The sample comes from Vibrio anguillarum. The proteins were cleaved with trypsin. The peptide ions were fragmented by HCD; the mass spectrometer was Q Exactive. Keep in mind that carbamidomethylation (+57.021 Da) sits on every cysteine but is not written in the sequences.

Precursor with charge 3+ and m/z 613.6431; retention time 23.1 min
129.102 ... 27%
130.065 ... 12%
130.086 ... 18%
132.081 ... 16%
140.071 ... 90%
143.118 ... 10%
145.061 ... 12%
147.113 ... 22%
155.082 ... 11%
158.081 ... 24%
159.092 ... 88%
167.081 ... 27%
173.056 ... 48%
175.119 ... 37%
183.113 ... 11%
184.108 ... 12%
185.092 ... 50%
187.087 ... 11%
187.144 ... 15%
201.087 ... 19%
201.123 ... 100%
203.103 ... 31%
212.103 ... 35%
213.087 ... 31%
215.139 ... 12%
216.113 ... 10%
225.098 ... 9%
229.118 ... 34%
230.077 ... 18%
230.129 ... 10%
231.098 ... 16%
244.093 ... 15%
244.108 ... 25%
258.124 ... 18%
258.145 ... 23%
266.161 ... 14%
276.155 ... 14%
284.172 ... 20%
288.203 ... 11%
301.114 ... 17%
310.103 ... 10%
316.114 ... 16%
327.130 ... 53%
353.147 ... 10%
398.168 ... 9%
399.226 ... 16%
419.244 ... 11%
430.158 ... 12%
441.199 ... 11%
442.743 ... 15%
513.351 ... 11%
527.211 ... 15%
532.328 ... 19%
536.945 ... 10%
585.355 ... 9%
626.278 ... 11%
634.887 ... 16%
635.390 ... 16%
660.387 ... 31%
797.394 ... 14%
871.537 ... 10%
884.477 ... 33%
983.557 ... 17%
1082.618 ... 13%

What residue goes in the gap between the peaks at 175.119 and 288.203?
Spacing 113.084 -> leucine or isoleucine (L/I), residue mass 113.084.

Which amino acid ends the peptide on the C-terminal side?
R = arginine.

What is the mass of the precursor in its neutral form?
By the relation M = (m/z − 1.00728) × 3, M is 1837.907 Da.

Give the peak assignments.
175.119  y1 +R
288.203  y2 +L
419.244  y3 +M
532.328  y4 +L
660.387  y5 +Q
399.226  y6^2 +H
884.477  y7 +S
442.743  y7^2
1082.618  y9 +VV
536.945  y14^3
231.098  b2 +ET
213.087  b2-H2O
203.103  a2

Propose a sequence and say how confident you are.
* ETPNDAEVVSHQLMLR [near certain, 99%]